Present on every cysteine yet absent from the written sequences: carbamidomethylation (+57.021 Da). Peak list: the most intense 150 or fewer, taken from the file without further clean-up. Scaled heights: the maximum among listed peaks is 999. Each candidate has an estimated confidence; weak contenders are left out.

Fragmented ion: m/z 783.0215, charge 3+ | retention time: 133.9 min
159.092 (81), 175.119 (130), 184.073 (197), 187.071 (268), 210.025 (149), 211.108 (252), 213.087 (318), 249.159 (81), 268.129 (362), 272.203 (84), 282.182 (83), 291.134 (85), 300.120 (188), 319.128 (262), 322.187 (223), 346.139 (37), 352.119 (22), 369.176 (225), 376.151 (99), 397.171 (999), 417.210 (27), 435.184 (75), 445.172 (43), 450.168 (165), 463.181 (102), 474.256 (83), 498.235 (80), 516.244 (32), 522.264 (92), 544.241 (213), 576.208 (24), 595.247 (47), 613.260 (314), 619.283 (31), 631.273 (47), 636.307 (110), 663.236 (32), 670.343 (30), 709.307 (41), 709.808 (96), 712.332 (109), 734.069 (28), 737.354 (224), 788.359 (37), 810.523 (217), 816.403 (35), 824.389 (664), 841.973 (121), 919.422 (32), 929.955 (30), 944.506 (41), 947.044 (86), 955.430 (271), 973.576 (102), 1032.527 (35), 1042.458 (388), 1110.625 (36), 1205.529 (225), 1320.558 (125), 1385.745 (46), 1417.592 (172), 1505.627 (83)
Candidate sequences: {"LN(-nh3)GEFSVISPDYSMSTNAEFR": "medium"}
Measured neutral mass: 2346.043 Da
Assignments: 397.171 -> b4 | 824.389 -> y7 | 1042.458 -> y9 | 268.129 -> b3 | 213.087 -> int. PD | 613.260 -> b6-18 | 955.430 -> y8 | 187.071 -> int. GE | 211.108 -> b2 | 369.176 -> a4 | 1205.529 -> y10 | 737.354 -> y6 | 322.187 -> y2 | 544.241 -> b5 | 300.120 -> int. SPD | 1417.592 -> y12 | 175.119 -> y1 | 1320.558 -> y11 | 636.307 -> y5 | 712.332 -> b7-18 | 463.181 -> int. SPDY | 376.151 -> int. PDY | 522.264 -> y4 | 631.273 -> b6 | 709.307 -> y12^2 | 516.244 -> a5 | 619.283 -> y5-17

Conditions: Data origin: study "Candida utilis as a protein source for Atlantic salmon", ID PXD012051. This sample is of Salmo salar origin. Sample details: material: blood plasma. The protease used was trypsin. Instrument = Q Exactive.